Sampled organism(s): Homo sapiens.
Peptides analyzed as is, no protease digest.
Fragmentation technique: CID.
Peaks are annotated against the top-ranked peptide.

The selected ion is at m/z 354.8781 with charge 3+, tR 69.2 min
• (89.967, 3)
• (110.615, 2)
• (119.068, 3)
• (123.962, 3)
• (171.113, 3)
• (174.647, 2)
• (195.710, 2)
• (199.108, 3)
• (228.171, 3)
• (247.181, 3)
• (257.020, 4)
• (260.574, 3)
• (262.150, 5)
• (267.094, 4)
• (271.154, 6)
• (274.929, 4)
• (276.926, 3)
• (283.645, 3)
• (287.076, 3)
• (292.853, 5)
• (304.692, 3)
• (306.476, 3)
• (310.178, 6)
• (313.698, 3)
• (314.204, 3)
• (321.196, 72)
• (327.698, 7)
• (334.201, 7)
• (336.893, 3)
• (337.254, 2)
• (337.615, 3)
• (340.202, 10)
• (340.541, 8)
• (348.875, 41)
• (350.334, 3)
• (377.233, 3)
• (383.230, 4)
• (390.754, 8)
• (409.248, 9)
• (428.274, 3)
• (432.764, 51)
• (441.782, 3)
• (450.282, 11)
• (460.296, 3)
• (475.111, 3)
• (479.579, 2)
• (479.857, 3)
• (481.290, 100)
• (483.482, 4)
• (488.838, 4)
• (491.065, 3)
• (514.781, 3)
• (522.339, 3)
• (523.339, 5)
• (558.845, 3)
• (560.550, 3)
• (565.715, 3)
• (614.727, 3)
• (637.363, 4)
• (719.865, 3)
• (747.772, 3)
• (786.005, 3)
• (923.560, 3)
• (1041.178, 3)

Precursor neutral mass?
1061.612 Da, found by subtracting 1.00728 from the m/z and multiplying the difference by 3.

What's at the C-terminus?
Tyrosine (Y).

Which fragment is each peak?
310.178 → y2
409.248 → y3
522.339 → y4
637.363 → y5
383.230 → y6++
432.764 → y7++
481.290 → y8++
321.196 → y8+++
199.108 → b2
271.154 → b5++
327.698 → b6++
377.233 → b7++
262.150 → b5-H2O++
171.113 → a2
348.875 → precursor-H2O+++
228.171 → int(VK)

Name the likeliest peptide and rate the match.
TPVKDLVKY
Posterior probability: 99%
Other possibilities: none close